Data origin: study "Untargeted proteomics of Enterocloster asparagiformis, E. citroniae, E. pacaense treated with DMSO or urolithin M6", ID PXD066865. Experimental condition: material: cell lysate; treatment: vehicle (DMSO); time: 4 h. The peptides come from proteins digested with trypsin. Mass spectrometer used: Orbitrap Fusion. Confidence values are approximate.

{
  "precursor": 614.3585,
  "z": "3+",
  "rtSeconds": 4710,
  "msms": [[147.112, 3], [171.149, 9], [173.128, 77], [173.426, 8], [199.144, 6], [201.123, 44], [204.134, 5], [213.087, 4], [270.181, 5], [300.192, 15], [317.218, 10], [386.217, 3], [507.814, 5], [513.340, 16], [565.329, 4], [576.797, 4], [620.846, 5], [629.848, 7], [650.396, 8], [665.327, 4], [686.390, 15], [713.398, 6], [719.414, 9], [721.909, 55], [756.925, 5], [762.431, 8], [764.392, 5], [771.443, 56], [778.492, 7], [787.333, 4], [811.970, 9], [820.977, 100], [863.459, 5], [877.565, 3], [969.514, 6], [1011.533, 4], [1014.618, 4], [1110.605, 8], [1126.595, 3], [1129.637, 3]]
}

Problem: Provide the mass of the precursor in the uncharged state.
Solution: Subtract 1.00728 from the m/z and multiply the result by 3: 1840.054 Da.

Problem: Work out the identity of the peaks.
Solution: y1+ +K 147.112, y2+ +G 204.134, y3+ +I 317.218, y5+ +PV 513.340, y6+ +H 650.396, y7+ +K 778.492, y8+ +V 877.565, y9+ +H 1014.618, y9++ 507.814, y10+ +D 1129.637, y10++ 565.329, y11++ +E 629.848, y12++ +I 686.390, y13++ +A 721.909, y14++ +V 771.443, y15++ +V 820.977, b2+ +TV 201.123, b3+ +V 300.192, b13++ 713.398, y11-H2O++ 620.846, y14-H2O++ 762.431, y15-H2O++ 811.970, a2+ 173.128, int VV-CO 171.149, int VV 199.144, int VVA 270.181

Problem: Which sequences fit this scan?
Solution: TVVVAIEDHVKHPVIGK (very strong, 99%)

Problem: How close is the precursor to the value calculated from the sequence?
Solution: A theoretical m/z of 614.3596 puts the error at -1.8 ppm.

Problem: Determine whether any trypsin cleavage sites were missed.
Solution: 1 left uncut: after K11.